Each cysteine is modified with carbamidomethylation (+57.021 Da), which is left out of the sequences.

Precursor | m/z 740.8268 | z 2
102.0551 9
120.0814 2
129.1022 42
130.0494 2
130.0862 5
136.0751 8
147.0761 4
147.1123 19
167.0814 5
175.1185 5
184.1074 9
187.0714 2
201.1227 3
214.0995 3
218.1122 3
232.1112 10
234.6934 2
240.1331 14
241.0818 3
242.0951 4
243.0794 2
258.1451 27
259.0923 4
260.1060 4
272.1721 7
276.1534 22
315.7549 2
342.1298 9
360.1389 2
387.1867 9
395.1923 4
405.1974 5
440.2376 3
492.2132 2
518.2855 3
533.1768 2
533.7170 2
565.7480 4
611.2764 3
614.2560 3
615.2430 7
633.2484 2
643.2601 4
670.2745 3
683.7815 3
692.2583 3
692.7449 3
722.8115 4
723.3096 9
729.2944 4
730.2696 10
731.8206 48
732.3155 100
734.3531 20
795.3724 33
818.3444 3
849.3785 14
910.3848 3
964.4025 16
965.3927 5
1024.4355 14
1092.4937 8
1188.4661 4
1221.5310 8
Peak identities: 147.11: y1, 276.15: y2, 405.20: y3, 518.29: y4, 734.35: y6, 849.38: y7, 964.40: y8, 1092.49: y9, 1221.53: y10, 611.28: y10++, 260.11: b2, 129.10: y1-H2O, 130.09: y1-NH3, 258.15: y2-H2O, 387.19: y3-H2O, 242.10: b2-H2O, 243.08: b2-NH3, 614.26: b5-H2O, 615.24: b5-NH3, 729.29: b6-H2O, 730.27: b6-NH3, 1188.47: b10-NH3, 232.11: a2, 731.82: prec-H2O++, 732.32: prec-NH3++, 241.08: int EE-H2O, 259.09: int EE, 102.06: immonium E
Assignment: QMEKDN[Deamidated]SELEEK (99%)
Mods: deamidation on N6
Formula: C59H97N15O27S
Calculated mass: 1479.6399 Da
Mass error: -0.6 ppm
Backbone bonds with an ion: 9 of 11
Source protein: DNA repair protein RAD50 (RAD50, Q92878)
Location: 281-292
Protein's organism: Homo sapiens

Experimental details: Sample origin: Homo sapiens. Recorded for this sample: strain: K562; treatment: none (nuclear proteome); extract: nuclear extract, FASP digest; method: label-free, SAX fractionation; fraction: SAX pH 3. Proteins were digested with trypsin. Acquired with HCD fragmentation.